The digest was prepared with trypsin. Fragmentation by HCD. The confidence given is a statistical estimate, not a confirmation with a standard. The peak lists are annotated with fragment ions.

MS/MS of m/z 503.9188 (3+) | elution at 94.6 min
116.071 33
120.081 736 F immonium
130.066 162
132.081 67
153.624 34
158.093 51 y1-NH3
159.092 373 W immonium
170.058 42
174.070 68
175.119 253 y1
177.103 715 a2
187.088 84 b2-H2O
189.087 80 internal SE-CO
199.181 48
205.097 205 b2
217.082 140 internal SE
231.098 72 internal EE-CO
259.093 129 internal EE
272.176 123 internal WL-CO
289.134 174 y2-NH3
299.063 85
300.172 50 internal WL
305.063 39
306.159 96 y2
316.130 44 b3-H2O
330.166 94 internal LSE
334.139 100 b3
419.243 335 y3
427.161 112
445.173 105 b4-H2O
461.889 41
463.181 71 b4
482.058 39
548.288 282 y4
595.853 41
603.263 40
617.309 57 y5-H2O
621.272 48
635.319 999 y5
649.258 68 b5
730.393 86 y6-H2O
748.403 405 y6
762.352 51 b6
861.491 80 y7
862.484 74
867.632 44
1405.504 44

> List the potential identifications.
GFEEWLLSEIMR (99%)

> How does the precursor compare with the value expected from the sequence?
Calc. m/z 503.9184, error +0.8 ppm.